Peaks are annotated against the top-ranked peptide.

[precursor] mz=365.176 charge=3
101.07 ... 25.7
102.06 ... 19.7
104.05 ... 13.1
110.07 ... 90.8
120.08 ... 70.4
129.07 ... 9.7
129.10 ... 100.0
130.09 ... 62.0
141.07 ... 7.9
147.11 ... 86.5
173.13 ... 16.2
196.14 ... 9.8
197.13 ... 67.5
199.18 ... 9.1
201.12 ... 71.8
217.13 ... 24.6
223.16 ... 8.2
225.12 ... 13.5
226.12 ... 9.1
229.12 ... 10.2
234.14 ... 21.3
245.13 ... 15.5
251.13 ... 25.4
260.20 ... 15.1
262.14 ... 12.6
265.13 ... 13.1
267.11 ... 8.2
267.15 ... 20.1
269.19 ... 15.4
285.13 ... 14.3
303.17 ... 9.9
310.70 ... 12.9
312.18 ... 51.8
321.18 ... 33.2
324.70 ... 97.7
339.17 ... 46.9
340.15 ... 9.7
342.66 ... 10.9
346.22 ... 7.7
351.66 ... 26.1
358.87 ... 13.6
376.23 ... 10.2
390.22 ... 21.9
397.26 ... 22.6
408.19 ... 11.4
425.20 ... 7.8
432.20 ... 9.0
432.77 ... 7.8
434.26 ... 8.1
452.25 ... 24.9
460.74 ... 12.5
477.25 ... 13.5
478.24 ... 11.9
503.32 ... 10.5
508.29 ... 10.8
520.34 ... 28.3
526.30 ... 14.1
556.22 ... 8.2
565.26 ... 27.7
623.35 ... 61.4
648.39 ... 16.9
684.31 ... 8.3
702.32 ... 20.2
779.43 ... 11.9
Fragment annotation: 147.11 is y1 +K | 262.14 is y2 +D | 478.24 is y4 +LC | 565.26 is y5 +S | 702.32 is y6 +H | 351.66 is y6^2 | 425.20 is y7^2 +F | 245.13 is b2 +PF | 265.13 is b4^2 +FH | 129.10 is y1-H2O | 130.09 is y1-NH3 | 684.31 is y6-H2O | 342.66 is y6-H2O^2 | 217.13 is a2 | 432.20 is int. FFH | 110.07 is H immonium | 120.08 is F immonium
Peptide: PFFHSLCDK
Est. probability: 0.99
Modifications: none; Molecular formula: C51H72N12O13S; Intensity explained: 38%; Backbone bonds with an ion: 6 of 8; Protein match: Thioredoxin (Txn, P10639); Residues: 40-48; Organism: Mus musculus; Neutral mass: 1092.506 Da; Residues whose order the peaks leave open: P1-F2, L6-C7

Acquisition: Origin (species): Mus musculus. Sample details: strain: C57BL/10J; extract: SDS lysate, MED FASP LysC and trypsin digest. The sample was digested using trypsin. Mass spectrometer: Q Exactive HF. Fragmentation method: HCD.